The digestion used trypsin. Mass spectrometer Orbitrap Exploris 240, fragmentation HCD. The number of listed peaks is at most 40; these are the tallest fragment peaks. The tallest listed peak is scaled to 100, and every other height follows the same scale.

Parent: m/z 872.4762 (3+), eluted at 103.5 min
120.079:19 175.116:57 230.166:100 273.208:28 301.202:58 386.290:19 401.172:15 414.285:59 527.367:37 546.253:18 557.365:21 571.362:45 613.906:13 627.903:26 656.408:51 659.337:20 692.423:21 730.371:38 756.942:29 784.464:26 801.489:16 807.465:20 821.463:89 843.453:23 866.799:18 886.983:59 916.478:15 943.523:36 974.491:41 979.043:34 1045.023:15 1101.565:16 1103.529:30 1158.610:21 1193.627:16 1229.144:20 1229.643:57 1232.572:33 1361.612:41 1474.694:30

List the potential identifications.
1. (+229.16)-ALLEQK(+229.16)IEEEMLALQNER (prob. 99%)

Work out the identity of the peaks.
y1 at 175.116, y4 at 546.253, y5 at 659.337, y6 at 730.371, y7 at 843.453, y8 at 974.491, y9 at 1103.529, y10 at 1232.572, y11 at 1361.612, y12 at 1474.694, y13++ at 916.478, y15++ at 1045.023, y16++ at 1101.565, b1 at 301.202, b2 at 414.285, b3 at 527.367, b4 at 656.408, b5 at 784.464, b6++ at 571.362, b7++ at 627.903, b8++ at 692.423, b9++ at 756.942, b10++ at 821.463, b11++ at 886.983, b12++ at 943.523, b13++ at 979.043, y3-NH3 at 401.172, a1 at 273.208, a2 at 386.290, parent-NH3+++ at 866.799, cleaved tag at 230.166

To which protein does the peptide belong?
Serine/threonine-protein kinase TAO1 (Taok1, Q5F2E8), residues 843 to 860.

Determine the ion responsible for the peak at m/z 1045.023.
For m/z 1045.023, the assignment is y15++: the last 15 residues (EQKIEEEMLALQNER), charge 2+.

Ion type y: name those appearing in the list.
y1, y4, y5, y6, y7, y8, y9, y10, y11, y12, y13, y15 and y16.